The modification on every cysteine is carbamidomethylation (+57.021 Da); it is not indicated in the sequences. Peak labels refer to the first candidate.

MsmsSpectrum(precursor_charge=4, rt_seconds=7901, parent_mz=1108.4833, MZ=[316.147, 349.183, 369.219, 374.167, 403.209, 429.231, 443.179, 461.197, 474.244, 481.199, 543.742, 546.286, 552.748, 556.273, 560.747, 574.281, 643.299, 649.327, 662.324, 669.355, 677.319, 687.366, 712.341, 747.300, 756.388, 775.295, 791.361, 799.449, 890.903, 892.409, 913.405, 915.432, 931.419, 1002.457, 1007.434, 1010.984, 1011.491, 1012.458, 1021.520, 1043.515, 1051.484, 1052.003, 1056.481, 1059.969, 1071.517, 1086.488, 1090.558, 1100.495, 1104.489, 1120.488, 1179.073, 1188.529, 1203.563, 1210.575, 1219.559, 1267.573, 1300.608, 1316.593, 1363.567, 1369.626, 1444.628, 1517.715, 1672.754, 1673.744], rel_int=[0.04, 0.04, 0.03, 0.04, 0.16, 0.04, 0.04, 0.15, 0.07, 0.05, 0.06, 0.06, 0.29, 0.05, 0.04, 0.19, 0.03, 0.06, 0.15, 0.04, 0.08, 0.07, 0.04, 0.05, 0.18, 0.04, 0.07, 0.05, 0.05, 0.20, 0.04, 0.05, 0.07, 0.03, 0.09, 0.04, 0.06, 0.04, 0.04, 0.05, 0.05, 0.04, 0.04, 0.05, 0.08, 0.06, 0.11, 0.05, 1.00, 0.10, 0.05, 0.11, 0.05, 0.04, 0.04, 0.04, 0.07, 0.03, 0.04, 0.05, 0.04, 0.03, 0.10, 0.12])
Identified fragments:
  374.167 PFE internal
  403.209 y3+
  461.197 b4+
  474.244 y4+
  543.742 y10-H2O++
  546.286 a5+
  552.748 y10++
  556.273 b5-H2O+
  574.281 b5+
  662.324 y6+
  669.355 b6-H2O+
  687.366 b6+
  756.388 b7-H3PO4+
  791.361 y7+
  890.903 y17-H3PO4++
  892.409 y8+
  1007.434 y9+
  1021.520 b10-H3PO4+
  1086.488 y10-H2O+
  1100.495 b20-H3PO4++
  1104.489 y10+
  1188.529 b11-H3PO4+
  1203.563 y11+
  1300.608 y12+
  1369.626 y13-H3PO4+
ID: SPFEIIS(ph)PPAS(ph)PPEM(ox)TGQRVPSAPGQES(ph)PVPDTESTAPMR (very low, 30%); else SPFEIIS(ph)PPASPPEM(ox)TGQRVPS(ph)APGQES(ph)PVPDTESTAPMR (very low, 15%); else SPFEIIS(ph)PPAS(ph)PPEMTGQRVPSAP(ox)GQES(ph)PVPDTESTAPMR (very low, 10%); else SPFEIISPPAS(ph)PPEM(ox)TGQRVPS(ph)APGQES(ph)PVPDTESTAPMR (very low, 10%)
The peaks do not settle the modification site.
Measured neutral mass: 4429.904 Da

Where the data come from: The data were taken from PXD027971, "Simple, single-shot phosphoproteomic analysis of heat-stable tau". Organisms in this study: Macaca mulatta and Rattus norvegicus. Protease used: trypsin. Instrument for these spectra: Q Exactive.